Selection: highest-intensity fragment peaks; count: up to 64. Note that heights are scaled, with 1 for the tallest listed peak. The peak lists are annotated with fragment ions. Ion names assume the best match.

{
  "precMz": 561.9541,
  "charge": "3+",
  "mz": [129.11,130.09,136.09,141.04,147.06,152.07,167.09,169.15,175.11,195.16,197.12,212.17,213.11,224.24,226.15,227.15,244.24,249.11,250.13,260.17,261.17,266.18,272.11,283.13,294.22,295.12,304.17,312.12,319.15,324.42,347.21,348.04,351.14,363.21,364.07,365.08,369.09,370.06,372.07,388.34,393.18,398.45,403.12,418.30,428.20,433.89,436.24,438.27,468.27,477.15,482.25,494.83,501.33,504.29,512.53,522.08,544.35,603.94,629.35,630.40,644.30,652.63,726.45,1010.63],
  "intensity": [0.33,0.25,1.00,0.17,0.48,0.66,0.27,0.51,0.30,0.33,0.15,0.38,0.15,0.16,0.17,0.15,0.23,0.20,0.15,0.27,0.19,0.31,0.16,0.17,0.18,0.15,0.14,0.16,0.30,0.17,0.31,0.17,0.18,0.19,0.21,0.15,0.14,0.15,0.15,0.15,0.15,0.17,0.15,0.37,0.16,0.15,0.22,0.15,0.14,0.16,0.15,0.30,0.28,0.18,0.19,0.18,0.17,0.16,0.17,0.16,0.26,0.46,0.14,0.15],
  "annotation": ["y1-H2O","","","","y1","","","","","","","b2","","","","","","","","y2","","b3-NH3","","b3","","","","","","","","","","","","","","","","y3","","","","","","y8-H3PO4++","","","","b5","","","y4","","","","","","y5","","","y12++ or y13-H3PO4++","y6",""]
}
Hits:
1. NPAPPVGSAS(+79.97)PQLQIK, probability 95%
Modifications: phosphorylation on S10; Chemical formula: C71H119N20O25P; Explained intensity: 23%; Protein's organism: Mus musculus

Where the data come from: organism=Mus musculus. Data acquired on Orbitrap Fusion Lumos. Expect fragment mass errors of up to 0.5 m/z.